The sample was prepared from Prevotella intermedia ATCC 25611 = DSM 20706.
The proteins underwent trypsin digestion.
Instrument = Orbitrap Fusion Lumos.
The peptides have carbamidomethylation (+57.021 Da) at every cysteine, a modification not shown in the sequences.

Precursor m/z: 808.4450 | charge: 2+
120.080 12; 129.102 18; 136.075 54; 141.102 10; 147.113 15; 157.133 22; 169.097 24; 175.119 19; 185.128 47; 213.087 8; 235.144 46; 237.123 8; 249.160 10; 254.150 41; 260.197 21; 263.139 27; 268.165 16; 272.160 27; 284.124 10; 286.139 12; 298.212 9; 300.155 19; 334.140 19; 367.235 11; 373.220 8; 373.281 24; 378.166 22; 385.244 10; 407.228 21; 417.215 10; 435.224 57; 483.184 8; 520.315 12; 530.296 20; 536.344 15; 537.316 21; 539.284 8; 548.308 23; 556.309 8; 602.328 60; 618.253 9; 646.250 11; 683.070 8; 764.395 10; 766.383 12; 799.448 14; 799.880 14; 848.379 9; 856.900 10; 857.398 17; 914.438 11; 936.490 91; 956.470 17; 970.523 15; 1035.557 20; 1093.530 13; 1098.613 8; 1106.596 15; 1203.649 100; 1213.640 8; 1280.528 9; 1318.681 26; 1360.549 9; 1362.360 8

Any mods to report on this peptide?
No modification to report.

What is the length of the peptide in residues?
Length: 15 residues.

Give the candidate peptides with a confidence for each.
IAIDPAVGLNDYKAR 99%

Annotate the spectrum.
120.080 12 [?]; 129.102 18 [?]; 136.075 54 [Y immonium]; 141.102 10 [?]; 147.113 15 [?]; 157.133 22 [a2]; 169.097 24 [?]; 175.119 19 [y1]; 185.128 47 [b2]; 213.087 8 [?]; 235.144 46 [?]; 237.123 8 [?]; 249.160 10 [?]; 254.150 41 [?]; 260.197 21 [?]; 263.139 27 [?]; 268.165 16 [int(PAV)]; 272.160 27 [?]; 284.124 10 [int(DPA)]; 286.139 12 [?]; 298.212 9 [b3]; 300.155 19 [int(AID)]; 334.140 19 [?]; 367.235 11 [?]; 373.220 8 [?]; 373.281 24 [?]; 378.166 22 [?]; 385.244 10 [?]; 407.228 21 [?]; 417.215 10 [?]; 435.224 57 [?]; 483.184 8 [?]; 520.315 12 [?]; 530.296 20 [?]; 536.344 15 [?]; 537.316 21 [y4]; 539.284 8 [?]; 548.308 23 [?]; 556.309 8 [?]; 602.328 60 [y11²⁺]; 618.253 9 [?]; 646.250 11 [?]; 683.070 8 [?]; 764.395 10 [?]; 766.383 12 [y6]; 799.448 14 [?]; 799.880 14 [?]; 848.379 9 [?]; 856.900 10 [?]; 857.398 17 [?]; 914.438 11 [?]; 936.490 91 [y8]; 956.470 17 [?]; 970.523 15 [?]; 1035.557 20 [y9]; 1093.530 13 [?]; 1098.613 8 [?]; 1106.596 15 [y10]; 1203.649 100 [y11]; 1213.640 8 [?]; 1280.528 9 [?]; 1318.681 26 [y12]; 1360.549 9 [?]; 1362.360 8 [?]

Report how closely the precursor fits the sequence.
Theory gives m/z 808.4438; the error is then +1.5 ppm.